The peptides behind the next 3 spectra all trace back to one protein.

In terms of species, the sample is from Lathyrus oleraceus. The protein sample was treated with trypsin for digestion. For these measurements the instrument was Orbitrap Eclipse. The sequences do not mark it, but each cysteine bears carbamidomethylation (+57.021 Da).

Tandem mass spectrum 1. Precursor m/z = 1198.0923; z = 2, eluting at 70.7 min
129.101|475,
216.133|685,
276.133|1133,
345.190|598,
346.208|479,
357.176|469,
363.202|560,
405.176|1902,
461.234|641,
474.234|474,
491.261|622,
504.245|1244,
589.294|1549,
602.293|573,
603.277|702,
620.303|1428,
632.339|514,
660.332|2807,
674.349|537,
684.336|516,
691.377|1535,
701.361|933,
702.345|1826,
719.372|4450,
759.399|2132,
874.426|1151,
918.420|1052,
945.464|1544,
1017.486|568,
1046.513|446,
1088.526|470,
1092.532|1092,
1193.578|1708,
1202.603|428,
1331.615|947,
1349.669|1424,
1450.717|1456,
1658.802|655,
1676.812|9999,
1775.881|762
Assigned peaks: 346.208 -> y3; 461.234 -> y4; 589.294 -> y6; 660.332 -> y7; 759.399 -> y8; 874.426 -> y9; 1092.532 -> y11; 1193.578 -> y12; 1349.669 -> y14; 1676.812 -> y17; 1775.881 -> y18; 216.133 -> b2; 363.202 -> b3; 491.261 -> b4; 620.303 -> b5; 719.372 -> b6; 945.464 -> b8; 1046.513 -> b9; 1202.603 -> b11; 1450.717 -> b13; 129.101 -> y1-H2O; 1658.802 -> y17-H2O; 345.190 -> b3-H2O; 474.234 -> b4-NH3; 602.293 -> b5-H2O; 603.277 -> b5-NH3; 701.361 -> b6-H2O; 702.345 -> b6-NH3; 691.377 -> a6; 276.133 -> internal FQ; 357.176 -> internal QEV; 405.176 -> internal FQE; 504.245 -> internal FQEV
Peptide matches:
1. SKFQEVPETGVTFADVAGADQAK (confidence 99%)

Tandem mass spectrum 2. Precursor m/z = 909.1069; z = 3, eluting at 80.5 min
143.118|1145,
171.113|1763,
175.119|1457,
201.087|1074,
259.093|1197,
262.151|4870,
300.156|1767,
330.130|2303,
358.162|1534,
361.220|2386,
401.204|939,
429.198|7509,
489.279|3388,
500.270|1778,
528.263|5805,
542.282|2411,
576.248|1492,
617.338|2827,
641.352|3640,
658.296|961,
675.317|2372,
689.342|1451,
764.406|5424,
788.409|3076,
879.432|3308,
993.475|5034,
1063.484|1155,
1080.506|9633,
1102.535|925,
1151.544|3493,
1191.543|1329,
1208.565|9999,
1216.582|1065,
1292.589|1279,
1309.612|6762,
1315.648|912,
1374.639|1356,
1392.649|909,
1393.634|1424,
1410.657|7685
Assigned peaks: 175.119 -> y1; 262.151 -> y2; 361.220 -> y3; 489.279 -> y4; 617.338 -> y5; 764.406 -> y6; 879.432 -> y7; 993.475 -> y8; 1080.506 -> y9; 1151.544 -> y10; 1208.565 -> y11; 1309.612 -> y12; 1410.657 -> y13; 171.113 -> b2; 300.156 -> b3; 429.198 -> b4; 528.263 -> b5; 641.352 -> b6; 1102.535 -> b10; 1216.582 -> b11; 1315.648 -> b12; 1063.484 -> y9-NH3; 1191.543 -> y11-NH3; 1292.589 -> y12-NH3; 1392.649 -> y13-H2O; 1393.634 -> y13-NH3; 143.118 -> a2; 401.204 -> a4; 500.270 -> a5; 201.087 -> internal AE; 259.093 -> internal EE; 330.130 -> internal AEE; 358.162 -> internal EEV
Peptide matches:
1. VAEEVIFGQENVTTGASNDFQQVSR (confidence 99%)

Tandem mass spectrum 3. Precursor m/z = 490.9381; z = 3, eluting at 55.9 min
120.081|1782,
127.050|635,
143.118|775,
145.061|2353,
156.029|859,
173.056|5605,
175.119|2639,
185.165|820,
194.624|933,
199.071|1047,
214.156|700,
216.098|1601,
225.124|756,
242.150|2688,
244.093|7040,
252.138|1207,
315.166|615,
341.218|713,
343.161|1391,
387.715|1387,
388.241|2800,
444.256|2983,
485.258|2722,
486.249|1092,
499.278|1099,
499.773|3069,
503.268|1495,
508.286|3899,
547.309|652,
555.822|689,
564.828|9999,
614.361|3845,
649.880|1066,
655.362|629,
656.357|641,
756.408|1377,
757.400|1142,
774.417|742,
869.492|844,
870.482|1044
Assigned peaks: 175.119 -> y1; 388.241 -> y3; 194.624 -> y3^2; 503.268 -> y4; 252.138 -> y4^2; 774.417 -> y7; 387.715 -> y7^2; 444.256 -> y8^2; 508.286 -> y9^2; 564.828 -> y10^2; 614.361 -> y11^2; 649.880 -> y12^2; 173.056 -> b2; 244.093 -> b3; 343.161 -> b4; 485.258 -> y4-H2O; 655.362 -> y6-H2O; 756.408 -> y7-H2O; 757.400 -> y7-NH3; 869.492 -> y8-H2O; 870.482 -> y8-NH3; 499.278 -> y9-H2O^2; 499.773 -> y9-NH3^2; 555.822 -> y10-H2O^2; 145.061 -> a2; 216.098 -> a3; 315.166 -> a4; 214.156 -> internal LQ-CO; 242.150 -> internal LQ; 341.218 -> internal VLQ
Peptide matches:
1. DGAVLQLTAVDGRR (confidence 99%)

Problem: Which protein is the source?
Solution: AAA+ ATPase domain-containing protein (KIW84_050337, A0A9D5A987, Pisum sativum).

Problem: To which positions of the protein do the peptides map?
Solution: DGAVLQLTAVDGRR (155-168), SKFQEVPETGVTFADVAGADQAK (246-268), VAEEVIFGQENVTTGASNDFQQVSR (584-608).

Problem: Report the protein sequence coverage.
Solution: The sequence coverage is 62 of 713 residues, equal to 9%.